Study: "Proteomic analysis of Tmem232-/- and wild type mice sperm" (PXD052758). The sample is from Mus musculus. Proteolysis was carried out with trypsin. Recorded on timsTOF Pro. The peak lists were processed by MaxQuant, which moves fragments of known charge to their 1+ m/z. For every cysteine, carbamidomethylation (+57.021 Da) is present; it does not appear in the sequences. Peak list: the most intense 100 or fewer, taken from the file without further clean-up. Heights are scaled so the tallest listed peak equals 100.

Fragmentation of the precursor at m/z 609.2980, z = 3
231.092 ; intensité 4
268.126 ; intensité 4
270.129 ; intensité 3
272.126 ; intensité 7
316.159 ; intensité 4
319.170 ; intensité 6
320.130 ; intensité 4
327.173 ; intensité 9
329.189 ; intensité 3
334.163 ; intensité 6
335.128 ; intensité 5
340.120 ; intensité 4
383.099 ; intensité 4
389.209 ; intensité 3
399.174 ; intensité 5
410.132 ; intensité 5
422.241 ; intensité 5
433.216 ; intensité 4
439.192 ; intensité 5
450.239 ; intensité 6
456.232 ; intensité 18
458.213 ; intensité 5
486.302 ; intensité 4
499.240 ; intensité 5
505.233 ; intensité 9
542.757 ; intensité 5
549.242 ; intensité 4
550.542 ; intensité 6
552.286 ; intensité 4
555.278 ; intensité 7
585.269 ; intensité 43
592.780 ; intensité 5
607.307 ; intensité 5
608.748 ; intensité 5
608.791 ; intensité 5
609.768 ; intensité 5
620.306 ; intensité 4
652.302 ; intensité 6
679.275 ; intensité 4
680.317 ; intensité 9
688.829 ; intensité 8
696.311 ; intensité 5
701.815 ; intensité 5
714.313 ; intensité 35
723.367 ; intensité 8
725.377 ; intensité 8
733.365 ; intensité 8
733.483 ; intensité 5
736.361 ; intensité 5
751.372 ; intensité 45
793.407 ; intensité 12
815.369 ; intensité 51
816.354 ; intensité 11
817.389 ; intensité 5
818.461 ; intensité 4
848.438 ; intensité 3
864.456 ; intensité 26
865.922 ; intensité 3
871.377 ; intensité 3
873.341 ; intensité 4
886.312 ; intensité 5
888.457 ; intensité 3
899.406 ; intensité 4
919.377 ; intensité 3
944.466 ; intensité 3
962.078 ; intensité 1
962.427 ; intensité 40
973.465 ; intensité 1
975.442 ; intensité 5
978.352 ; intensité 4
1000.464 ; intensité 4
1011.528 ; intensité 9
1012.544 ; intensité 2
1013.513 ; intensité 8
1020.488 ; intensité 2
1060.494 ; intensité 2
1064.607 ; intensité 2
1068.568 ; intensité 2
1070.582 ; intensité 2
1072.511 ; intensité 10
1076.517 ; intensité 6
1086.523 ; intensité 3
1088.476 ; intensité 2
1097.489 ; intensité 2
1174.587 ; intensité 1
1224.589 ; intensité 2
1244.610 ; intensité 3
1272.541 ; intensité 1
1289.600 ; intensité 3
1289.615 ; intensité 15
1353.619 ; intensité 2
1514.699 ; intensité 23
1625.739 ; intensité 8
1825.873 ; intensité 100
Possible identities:
1) ALQHSN[Deamidated]VLFTEEHGSR (almost certain, 99%)
Chemical formula: C78H120N24O27
Calculated mass: 1824.8755 Da
Matched intensity: 58%
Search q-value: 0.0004
Protein: Collagen alpha-5(VI) chain (Col6a5, A6H584)
Neutral mass: 1824.872 Da
Order not shown by the fragments: A1-H4, G14-R16
Assigned peaks:
1825.873,prec
815.369,y7
751.372,b7
585.269,y5
962.427,y8
714.313,y6
864.456,b8
456.232,y4
1289.615,y11
1011.528,b9
680.317,y12-NH3^2
733.365,b7-H2O
688.829,y12^2
319.170,y3
652.302,b6
450.239,b4
439.192,int. HSN[Deamidated]V
696.311,y6-H2O
817.389,b15-H2O^2
399.174,y7-H2O^2
433.216,b4-NH3
1353.619,b12-NH3
1224.589,b11-NH3
1174.587,y10